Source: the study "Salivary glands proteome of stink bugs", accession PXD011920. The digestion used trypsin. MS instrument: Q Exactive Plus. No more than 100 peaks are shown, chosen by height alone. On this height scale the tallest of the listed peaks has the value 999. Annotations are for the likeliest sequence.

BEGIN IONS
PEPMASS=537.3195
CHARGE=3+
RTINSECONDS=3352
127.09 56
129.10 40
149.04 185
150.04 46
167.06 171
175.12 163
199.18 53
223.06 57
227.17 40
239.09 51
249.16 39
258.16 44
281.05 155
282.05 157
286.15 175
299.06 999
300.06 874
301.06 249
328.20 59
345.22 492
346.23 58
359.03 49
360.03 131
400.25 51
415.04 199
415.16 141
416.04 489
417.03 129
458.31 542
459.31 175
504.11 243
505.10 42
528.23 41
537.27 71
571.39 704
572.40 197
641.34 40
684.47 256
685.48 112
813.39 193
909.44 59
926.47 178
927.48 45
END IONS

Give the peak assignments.
y1 175.12; internal II-CO 199.18; internal II 227.17; a2 258.16; b2 286.15; y3-NH3 328.20; y3 345.22; y3 iso1 346.23; internal NQGD 415.16; y4 458.31; y4 iso1 459.31; y5 571.39; y5 iso1 572.40; b5 641.34; y6 684.47; y6 iso1 685.48; b7 813.39; b8-NH3 909.44; b8 926.47; b8 iso1 927.48

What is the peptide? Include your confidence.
{"VWINQGDIILIGLR": "confident, 99%"}

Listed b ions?
b2, b5, b7 and b8.

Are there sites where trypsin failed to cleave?
No missed cleavages.

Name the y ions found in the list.
y1, y3, y4, y5 and y6.

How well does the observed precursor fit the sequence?
The expected m/z is 537.3190, making the error +0.9 ppm.